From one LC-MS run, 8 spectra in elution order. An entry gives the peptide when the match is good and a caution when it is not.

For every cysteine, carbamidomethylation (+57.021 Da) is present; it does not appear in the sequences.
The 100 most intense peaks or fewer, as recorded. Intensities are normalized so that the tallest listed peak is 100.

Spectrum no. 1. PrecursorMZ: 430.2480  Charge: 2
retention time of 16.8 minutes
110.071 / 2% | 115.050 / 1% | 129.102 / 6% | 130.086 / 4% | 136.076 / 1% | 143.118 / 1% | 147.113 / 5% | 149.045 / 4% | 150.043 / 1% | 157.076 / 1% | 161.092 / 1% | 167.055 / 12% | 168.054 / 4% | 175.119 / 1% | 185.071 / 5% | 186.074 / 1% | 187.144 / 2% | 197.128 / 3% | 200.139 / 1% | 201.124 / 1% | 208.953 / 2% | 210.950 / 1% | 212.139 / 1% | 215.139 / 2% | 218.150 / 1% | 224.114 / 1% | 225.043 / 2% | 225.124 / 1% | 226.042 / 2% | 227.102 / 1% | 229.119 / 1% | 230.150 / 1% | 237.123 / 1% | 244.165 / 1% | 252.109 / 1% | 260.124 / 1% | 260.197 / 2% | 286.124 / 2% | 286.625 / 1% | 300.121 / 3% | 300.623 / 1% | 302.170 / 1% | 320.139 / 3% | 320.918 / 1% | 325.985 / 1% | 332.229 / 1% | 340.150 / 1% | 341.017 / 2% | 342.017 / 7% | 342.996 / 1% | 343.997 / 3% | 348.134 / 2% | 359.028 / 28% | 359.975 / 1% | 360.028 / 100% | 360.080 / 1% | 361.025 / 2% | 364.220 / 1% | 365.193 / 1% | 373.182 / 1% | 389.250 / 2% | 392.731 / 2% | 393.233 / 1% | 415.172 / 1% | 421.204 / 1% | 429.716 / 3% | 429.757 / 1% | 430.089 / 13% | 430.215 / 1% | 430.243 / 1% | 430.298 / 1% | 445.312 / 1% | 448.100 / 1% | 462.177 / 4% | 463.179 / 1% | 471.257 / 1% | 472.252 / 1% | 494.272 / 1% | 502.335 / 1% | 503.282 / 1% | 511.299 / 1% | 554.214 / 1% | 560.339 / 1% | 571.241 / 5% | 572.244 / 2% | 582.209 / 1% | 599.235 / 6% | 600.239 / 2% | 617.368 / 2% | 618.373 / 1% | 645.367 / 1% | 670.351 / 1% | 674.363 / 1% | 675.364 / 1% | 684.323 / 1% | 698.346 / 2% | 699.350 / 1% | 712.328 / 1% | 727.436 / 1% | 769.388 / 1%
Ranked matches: unknown

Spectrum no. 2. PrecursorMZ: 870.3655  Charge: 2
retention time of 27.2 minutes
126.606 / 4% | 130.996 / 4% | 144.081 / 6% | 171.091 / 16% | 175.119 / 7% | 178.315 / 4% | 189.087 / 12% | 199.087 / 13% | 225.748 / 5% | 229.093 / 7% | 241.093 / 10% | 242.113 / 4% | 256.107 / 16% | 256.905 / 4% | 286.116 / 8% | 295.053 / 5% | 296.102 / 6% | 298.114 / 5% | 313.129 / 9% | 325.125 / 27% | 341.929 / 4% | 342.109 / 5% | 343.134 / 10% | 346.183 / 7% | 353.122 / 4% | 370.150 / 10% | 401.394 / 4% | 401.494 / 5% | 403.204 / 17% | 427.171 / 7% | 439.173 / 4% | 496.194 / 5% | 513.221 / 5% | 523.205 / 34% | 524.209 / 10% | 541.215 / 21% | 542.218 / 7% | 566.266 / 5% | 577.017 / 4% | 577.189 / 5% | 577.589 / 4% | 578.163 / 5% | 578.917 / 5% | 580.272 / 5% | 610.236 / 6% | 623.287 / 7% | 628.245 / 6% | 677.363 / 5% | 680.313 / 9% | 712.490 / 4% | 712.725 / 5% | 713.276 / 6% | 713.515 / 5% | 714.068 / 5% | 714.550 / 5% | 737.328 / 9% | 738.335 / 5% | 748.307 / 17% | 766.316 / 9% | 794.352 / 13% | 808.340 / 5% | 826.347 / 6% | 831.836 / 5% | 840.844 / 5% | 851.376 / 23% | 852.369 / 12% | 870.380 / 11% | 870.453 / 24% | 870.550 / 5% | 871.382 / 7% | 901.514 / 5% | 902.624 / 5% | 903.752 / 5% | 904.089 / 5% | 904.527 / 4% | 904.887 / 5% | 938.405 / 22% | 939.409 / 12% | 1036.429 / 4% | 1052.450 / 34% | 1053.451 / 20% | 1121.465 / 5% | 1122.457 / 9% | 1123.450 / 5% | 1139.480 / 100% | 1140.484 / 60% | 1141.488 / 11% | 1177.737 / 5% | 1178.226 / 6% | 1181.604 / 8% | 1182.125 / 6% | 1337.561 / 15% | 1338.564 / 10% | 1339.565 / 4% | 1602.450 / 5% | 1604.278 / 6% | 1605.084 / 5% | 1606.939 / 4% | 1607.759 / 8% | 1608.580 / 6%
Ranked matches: not identified

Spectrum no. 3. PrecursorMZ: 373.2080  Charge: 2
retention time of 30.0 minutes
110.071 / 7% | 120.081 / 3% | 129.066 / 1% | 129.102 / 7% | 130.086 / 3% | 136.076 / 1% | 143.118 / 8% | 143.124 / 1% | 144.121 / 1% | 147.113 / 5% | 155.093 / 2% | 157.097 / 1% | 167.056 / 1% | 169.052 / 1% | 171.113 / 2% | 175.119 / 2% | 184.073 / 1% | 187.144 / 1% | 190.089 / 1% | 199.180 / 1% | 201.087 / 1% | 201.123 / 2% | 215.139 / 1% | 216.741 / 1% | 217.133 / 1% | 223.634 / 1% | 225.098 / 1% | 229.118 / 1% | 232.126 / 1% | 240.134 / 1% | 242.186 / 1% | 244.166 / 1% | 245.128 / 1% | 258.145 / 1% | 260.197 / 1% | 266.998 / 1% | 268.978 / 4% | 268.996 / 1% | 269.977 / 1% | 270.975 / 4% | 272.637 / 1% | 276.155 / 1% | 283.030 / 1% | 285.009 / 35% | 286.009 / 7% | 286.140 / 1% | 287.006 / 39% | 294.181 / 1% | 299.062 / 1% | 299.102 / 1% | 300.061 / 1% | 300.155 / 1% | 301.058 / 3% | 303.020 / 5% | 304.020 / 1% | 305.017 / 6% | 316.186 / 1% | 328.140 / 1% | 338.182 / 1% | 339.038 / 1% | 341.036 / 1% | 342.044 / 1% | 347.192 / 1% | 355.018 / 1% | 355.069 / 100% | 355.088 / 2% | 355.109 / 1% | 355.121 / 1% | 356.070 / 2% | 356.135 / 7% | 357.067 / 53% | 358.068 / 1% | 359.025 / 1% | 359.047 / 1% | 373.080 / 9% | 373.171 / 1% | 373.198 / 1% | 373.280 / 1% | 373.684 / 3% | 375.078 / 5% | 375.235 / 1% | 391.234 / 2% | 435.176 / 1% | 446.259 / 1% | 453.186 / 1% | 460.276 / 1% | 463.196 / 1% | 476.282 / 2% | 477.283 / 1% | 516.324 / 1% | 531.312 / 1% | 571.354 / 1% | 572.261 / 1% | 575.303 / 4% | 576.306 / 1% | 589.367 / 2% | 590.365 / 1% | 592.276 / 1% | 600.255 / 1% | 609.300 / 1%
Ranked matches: none found

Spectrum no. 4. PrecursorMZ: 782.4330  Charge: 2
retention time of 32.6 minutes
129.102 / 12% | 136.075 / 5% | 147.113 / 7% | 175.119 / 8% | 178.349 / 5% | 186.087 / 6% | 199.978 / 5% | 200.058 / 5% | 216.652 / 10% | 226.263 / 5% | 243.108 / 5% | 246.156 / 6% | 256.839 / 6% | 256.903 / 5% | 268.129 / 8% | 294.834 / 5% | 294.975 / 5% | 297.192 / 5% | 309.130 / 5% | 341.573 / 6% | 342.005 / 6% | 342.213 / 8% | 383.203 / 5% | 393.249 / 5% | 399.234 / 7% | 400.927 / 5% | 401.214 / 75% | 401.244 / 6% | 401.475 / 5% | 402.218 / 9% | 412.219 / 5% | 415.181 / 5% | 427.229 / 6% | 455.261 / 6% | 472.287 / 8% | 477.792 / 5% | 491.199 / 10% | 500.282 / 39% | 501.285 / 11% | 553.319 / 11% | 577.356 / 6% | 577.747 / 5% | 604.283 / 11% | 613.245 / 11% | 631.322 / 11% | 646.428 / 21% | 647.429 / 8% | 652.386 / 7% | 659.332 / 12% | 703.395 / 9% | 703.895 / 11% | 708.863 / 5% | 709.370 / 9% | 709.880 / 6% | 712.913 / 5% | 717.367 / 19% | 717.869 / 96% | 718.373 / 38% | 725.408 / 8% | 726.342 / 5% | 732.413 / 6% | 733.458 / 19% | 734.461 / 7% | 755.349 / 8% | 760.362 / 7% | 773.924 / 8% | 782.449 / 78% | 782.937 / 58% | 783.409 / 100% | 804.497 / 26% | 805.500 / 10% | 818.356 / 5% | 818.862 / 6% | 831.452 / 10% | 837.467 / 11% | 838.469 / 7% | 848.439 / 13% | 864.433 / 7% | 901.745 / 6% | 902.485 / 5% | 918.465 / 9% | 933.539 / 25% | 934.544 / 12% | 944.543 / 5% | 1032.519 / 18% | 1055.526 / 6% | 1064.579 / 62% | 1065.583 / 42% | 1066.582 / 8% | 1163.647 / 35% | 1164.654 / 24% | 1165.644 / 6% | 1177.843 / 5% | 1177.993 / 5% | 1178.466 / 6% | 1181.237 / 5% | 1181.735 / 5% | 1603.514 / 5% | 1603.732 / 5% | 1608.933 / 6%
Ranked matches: no reliable match

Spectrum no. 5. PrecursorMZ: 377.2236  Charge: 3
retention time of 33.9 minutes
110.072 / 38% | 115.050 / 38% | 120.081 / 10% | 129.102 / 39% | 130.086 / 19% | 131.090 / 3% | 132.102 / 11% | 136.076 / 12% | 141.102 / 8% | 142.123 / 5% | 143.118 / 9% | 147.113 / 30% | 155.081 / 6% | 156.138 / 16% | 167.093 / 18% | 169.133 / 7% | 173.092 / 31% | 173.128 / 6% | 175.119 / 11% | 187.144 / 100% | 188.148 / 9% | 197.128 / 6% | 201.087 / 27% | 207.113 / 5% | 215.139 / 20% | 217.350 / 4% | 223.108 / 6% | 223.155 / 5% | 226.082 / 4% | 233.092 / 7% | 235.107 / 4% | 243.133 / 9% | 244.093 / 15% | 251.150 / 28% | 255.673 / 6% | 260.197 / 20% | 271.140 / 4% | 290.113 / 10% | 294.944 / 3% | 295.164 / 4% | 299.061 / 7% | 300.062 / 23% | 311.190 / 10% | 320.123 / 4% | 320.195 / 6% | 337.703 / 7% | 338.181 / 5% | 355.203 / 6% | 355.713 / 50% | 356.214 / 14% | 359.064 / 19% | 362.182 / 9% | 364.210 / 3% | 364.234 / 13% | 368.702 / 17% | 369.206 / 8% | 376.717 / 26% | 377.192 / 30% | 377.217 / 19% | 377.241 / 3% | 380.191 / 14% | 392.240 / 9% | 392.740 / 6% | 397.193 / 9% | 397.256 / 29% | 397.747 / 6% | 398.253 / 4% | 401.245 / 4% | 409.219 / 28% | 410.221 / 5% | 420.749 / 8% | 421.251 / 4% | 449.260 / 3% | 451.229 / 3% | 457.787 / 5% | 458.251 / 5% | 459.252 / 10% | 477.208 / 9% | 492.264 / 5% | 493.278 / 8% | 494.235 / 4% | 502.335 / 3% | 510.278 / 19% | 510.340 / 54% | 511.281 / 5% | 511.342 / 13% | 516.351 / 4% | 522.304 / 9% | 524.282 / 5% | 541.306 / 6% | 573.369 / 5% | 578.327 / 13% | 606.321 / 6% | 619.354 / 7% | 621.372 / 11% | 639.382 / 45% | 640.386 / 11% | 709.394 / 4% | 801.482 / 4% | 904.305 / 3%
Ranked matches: unknown

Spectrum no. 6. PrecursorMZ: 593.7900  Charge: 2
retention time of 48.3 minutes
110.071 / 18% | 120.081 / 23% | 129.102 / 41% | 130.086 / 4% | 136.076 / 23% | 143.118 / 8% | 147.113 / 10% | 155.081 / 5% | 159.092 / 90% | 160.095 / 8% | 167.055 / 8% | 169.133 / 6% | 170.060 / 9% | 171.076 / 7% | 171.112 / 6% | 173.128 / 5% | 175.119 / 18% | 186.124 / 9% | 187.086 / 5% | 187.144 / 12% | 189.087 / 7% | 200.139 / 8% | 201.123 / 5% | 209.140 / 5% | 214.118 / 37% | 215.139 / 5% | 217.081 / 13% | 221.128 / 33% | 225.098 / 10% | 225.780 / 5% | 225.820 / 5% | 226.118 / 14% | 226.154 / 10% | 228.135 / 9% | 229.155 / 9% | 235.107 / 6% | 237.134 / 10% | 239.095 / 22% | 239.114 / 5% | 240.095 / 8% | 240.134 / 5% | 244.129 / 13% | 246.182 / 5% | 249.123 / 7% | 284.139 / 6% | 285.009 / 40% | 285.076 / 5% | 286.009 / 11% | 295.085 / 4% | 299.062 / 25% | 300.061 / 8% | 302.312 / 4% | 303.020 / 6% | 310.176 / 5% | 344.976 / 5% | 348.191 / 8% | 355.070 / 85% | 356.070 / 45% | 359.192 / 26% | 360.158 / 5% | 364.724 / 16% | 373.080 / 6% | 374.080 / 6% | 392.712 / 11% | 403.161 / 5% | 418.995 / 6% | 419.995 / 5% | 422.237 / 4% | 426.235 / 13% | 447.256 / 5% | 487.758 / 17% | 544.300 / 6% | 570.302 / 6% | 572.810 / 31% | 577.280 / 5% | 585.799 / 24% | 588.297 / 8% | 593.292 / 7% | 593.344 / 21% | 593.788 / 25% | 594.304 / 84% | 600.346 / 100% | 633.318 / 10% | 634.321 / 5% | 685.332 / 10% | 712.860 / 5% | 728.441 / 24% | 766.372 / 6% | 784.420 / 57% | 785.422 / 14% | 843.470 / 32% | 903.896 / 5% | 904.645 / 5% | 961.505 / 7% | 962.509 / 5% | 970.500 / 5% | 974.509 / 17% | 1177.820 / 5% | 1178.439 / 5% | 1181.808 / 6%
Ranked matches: unknown

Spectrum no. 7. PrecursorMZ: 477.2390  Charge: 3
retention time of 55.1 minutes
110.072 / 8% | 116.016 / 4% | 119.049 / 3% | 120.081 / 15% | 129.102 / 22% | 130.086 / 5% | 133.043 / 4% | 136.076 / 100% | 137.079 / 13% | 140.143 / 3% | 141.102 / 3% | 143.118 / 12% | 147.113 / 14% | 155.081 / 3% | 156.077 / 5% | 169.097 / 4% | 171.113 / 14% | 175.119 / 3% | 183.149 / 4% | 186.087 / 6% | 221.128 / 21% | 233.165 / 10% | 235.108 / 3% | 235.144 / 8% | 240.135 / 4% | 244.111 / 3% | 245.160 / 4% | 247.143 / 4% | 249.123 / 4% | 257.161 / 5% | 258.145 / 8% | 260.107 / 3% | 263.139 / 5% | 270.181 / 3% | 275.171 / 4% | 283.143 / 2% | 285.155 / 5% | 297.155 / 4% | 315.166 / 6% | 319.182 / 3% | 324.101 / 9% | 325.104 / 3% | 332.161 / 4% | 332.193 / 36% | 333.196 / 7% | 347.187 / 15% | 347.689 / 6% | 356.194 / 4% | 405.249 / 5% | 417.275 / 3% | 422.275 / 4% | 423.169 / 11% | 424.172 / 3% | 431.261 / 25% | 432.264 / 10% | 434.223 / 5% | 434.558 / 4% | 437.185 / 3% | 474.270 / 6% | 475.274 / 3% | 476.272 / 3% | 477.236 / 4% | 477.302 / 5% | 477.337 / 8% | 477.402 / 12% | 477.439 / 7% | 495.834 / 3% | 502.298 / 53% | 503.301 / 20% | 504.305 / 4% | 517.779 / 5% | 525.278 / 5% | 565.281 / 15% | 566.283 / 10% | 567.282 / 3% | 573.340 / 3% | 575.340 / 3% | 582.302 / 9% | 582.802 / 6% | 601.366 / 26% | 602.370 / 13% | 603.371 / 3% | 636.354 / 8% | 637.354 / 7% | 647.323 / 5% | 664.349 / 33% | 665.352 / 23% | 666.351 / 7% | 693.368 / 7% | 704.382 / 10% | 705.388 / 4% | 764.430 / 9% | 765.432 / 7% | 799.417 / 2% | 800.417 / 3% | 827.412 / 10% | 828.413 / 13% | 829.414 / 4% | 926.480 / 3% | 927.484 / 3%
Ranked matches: not identified
Part of the spectrum fits: KLYCVYVAVGQK, charge 3, m/z 476.60; its peaks: y1 = 147.113, y2 = 275.171, y3 = 332.193, b3 = 405.249, y4 = 431.261, y5 = 502.298, b4 = 565.281, y6 = 601.366, b5 = 664.349, y7 = 764.430, b6 = 827.412, b7 = 926.480

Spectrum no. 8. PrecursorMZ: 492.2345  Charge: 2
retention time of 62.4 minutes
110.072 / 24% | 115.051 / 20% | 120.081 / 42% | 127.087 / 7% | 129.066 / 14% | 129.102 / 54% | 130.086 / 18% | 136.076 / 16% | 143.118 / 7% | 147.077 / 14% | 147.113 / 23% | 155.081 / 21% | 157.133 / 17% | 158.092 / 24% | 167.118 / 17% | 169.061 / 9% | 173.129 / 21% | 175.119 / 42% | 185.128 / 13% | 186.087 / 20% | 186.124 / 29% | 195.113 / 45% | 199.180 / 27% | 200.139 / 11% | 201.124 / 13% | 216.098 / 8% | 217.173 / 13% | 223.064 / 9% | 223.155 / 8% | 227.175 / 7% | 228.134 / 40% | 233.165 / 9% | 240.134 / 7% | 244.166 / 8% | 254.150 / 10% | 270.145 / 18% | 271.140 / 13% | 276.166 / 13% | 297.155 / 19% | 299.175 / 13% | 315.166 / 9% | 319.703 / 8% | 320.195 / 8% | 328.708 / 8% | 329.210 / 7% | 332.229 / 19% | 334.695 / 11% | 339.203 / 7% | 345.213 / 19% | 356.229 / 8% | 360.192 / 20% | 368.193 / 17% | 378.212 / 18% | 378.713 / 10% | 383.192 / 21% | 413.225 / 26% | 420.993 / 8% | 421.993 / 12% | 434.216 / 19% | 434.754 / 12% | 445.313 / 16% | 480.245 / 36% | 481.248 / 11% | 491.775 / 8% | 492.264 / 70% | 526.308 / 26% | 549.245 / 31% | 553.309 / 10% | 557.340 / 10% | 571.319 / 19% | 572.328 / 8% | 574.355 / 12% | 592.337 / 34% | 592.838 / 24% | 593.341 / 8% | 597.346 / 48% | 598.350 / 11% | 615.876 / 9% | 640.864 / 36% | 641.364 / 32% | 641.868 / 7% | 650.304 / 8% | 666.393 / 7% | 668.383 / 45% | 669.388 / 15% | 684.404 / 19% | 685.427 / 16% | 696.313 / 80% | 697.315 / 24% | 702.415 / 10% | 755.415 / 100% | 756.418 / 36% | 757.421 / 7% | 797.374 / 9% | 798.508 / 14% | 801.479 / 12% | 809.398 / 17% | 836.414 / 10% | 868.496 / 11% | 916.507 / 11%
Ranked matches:
* SSIFDQMR - 0.85
* something unlisted - 0.15
Modified residues: none | Calculated monoisotopic mass: 982.4542 Da | Mass error: +0.2 ppm | Backbone bonds with an ion: 5 of 7 | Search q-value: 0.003 | Protein: histone deacetylase (A0A0F7SUD3) | Location: 335-342 | Stretches of unproven order: Q6-M7
Fragment assignments: imm(F) = 120.081, a2 = 147.077, y1-NH3 = 158.092, y1 = 175.119, b3-H2O = 270.145, y3 = 434.216, y4 = 549.245, y5 = 696.313, y5 13C = 697.315, y6 = 809.398

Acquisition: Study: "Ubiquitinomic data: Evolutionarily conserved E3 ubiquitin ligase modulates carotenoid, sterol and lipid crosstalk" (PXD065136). Sampled organism(s): Phaffia rhodozyma. Sample details: strain: CBS 6938; material: cells; time: 12 h culture; extract: K-ε-GG ubiquitin remnant peptide enrichment. Digestion enzyme: trypsin. Instrument = Q Exactive HF-X; fragmentation = HCD.